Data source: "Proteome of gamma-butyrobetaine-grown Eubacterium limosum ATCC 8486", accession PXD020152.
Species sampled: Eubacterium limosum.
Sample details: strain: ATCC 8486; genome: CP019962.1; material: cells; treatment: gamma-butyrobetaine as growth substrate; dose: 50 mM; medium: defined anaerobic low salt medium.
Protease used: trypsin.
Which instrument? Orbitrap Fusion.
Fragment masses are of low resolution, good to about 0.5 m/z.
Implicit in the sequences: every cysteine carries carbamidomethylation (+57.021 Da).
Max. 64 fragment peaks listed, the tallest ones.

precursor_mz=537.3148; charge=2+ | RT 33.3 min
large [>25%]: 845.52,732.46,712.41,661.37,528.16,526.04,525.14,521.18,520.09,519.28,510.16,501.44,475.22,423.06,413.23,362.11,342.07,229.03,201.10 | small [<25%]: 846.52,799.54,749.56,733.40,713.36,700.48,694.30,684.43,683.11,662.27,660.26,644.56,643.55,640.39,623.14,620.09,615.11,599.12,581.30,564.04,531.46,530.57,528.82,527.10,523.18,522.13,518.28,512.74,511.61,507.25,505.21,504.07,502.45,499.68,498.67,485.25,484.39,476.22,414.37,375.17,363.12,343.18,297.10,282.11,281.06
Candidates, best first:
#1 DLIASVLSQK, probability 99%
Calculated monoisotopic mass: 1072.6128 Da
Error: +2.1 ppm
Explained intensity: 52%
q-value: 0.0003
Protein match: UDP-N-acetylmuramoyl-tripeptide--D-alanyl-D-alanine ligase (murF, A0ABT5ULY1)
Location: 121-130
Taxon: Eubacterium limosum
Observed mass: 1072.615 Da
Order not shown by the fragments: D1-L2, S5-V6, Q9-K10
Peak annotations:
- 362.11: y3
- 475.22: y4
- 661.37: y6
- 732.46: y7
- 845.52: y8
- 229.03: b2
- 342.07: b3
- 413.23: b4
- 712.41: b7
- 799.54: b8
- 643.55: y6-H2O
- 581.30: b6-H2O
- 694.30: b7-H2O
- 201.10: a2
- 528.16: precursor-H2O 2+
- 363.12: y3 13C
- 414.37: b4 13C
- 476.22: y4 13C
- 662.27: y6 13C
- 713.36: b7 13C
- 733.40: y7 13C
- 846.52: y8 13C